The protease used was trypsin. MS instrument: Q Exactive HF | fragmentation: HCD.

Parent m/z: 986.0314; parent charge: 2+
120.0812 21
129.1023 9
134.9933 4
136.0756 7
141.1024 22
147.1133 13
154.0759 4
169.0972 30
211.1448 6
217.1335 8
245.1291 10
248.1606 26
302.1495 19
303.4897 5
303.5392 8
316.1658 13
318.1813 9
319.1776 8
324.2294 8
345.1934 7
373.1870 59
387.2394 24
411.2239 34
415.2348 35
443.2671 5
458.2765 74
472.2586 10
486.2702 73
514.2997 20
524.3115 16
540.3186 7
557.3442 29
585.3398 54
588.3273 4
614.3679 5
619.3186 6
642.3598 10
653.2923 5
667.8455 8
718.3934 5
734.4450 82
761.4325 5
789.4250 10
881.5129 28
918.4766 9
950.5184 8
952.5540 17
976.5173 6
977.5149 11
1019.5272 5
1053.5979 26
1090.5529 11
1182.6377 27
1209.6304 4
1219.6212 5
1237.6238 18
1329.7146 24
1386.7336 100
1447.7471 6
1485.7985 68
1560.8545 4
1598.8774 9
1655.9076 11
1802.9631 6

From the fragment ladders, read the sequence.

The precursor at m/z 986.0314, charge 2+, has a neutral mass of 1970.048 Da.

Here is the y series, read from the C-terminus and starting from water plus a proton (19.018):
y1 147.1133: +128.0955 = K
y2 248.1606: +101.0473 = T
y3 411.2239: +163.0633 = Y
y4 524.3115: +113.0876 = L/I
y6 734.4450: +210.1335 = perhaps L/I + P (order unknown)
y7 881.5129: +147.0679 = F
y8 952.5540: +71.0411 = A
y9 1053.5979: +101.0439 = T
y10 1182.6377: +129.0398 = E
y11 1329.7146: +147.0769 = F
y12 1386.7336: +57.0190 = G
y13 1485.7985: +99.0649 = V
y14 1598.8774: +113.0789 = L/I
y15 1655.9076: +57.0302 = G
y16 1802.9631: +147.0555 = F
Taking the last y ion from MH+ leaves 168.09 = perhaps A + P (order unknown)

b-ion series, N-terminus onward, starting at 1.007 (a proton):
b2 169.0972: +168.0899 = perhaps A + P (order unknown)
b3 316.1658: +147.0686 = F
b4 373.1870: +57.0212 = G
b5 486.2702: +113.0832 = L/I
b6 585.3398: +99.0696 = V
b7 642.3598: +57.0200 = G
b8 789.4250: +147.0652 = F
b9 918.4766: +129.0516 = E
b10 1019.5272: +101.0506 = T
b11 1090.5529: +71.0257 = A
b12 1237.6238: +147.0709 = F
b14 1447.7471: +210.1233 = perhaps L/I + P (order unknown)

What the steps support is (168.0899 Da)FGLVGFETAF(210.1233 Da)LYTK; they leave the rest open. Any L could be I.

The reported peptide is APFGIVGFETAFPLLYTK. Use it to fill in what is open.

AP weighs 168.090, for the gap of 168.0899.
PL weighs 210.137, for the gap of 210.1233.
Whole peptide: calculated 1970.055 Da, measured 1970.048.

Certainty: 90%
Explained peaks: 147.1133 y1 | 248.1606 y2 | 411.2239 y3 | 524.3115 y4 | 734.4450 y6 | 881.5129 y7 | 952.5540 y8 | 1053.5979 y9 | 1182.6377 y10 | 1329.7146 y11 | 1386.7336 y12 | 1485.7985 y13 | 1598.8774 y14 | 1655.9076 y15 | 1802.9631 y16 | 950.5184 y17^2+ | 169.0972 b2 | 316.1658 b3 | 373.1870 b4 | 486.2702 b5 | 585.3398 b6 | 642.3598 b7 | 789.4250 b8 | 918.4766 b9 | 1019.5272 b10 | 1090.5529 b11 | 1237.6238 b12 | 1447.7471 b14 | 1560.8545 b15 | 129.1023 y1-H2O | 1219.6212 b12-H2O | 141.1024 a2 | 345.1934 a4 | 458.2765 a5 | 557.3442 a6 | 614.3679 a7 | 761.4325 a8 | 1209.6304 a12 | 977.5149 p-NH3^2+ | 211.1448 internal PL | 217.1335 internal PF-CO | 245.1291 internal PF | 302.1495 internal PFG | 318.1813 internal FGI | 324.2294 internal PLL | 415.2348 internal PFGI | 514.2997 internal PFGIV | 120.0812 immonium F | 136.0756 immonium Y